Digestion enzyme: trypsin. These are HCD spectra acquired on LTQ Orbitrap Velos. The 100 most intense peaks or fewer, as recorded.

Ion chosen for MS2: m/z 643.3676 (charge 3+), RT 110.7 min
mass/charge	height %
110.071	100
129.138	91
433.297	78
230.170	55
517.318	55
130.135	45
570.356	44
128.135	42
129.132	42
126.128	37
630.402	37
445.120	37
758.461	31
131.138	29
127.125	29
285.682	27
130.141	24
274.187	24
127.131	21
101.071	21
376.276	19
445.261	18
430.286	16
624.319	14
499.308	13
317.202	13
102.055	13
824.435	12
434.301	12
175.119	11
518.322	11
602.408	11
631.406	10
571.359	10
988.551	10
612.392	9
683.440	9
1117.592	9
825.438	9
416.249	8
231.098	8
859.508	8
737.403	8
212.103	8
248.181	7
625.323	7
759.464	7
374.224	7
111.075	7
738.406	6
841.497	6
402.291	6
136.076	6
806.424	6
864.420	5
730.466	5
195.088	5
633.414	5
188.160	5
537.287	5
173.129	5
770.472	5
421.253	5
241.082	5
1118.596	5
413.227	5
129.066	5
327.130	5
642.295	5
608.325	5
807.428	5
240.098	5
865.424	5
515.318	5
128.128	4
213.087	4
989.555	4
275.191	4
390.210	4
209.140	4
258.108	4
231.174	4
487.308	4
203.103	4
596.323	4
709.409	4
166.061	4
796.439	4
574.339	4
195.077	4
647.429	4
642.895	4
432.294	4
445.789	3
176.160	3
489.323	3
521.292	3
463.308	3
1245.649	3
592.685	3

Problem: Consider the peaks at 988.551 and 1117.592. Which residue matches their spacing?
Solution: Delta = 129.041; match: glutamate (E) (residue mass 129.043).

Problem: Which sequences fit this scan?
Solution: (tmt)-SISIQTEEQIHGK(tmt)
Est. probability: 99%

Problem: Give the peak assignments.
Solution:
* 376.276 = y1 +K(tmt)
* 433.297 = y2 +G
* 570.356 = y3 +H
* 285.682 = y3^2
* 683.440 = y4 +I
* 317.202 = b1 +(tmt)-S
* 430.286 = b2 +I
* 517.318 = b3 +S
* 630.402 = b4 +I
* 758.461 = b5 +Q
* 859.508 = b6 +T
* 988.551 = b7 +E
* 1117.592 = b8 +E
* 1245.649 = b9 +Q
* 499.308 = b3-H2O
* 612.392 = b4-H2O
* 841.497 = b6-H2O
* 402.291 = a2
* 489.323 = a3
* 602.408 = a4
* 730.466 = a5
* 195.088 = int HG
* 203.103 = int TE-CO
* 213.087 = int TE-H2O
* 231.098 = int TE
* 240.098 = int EQ-H2O
* 258.108 = int EQ
* 101.071 = immonium Q
* 102.055 = immonium E
* 110.071 = immonium H
* 230.170 = intact tag
* 126.128 = tag reporter
* 127.125 = tag reporter
* 127.131 = tag reporter
* 128.128 = tag reporter
* 128.135 = tag reporter
* 129.132 = tag reporter
* 129.138 = tag reporter
* 130.135 = tag reporter
* 130.141 = tag reporter
* 131.138 = tag reporter
* 111.075 = immonium H+i
* 231.174 = intact tag+i
* 434.301 = y2+i
* 518.322 = b3+i
* 571.359 = y3+i
* 631.406 = b4+i
* 759.464 = b5+i
* 989.555 = b7+i
* 1118.596 = b8+i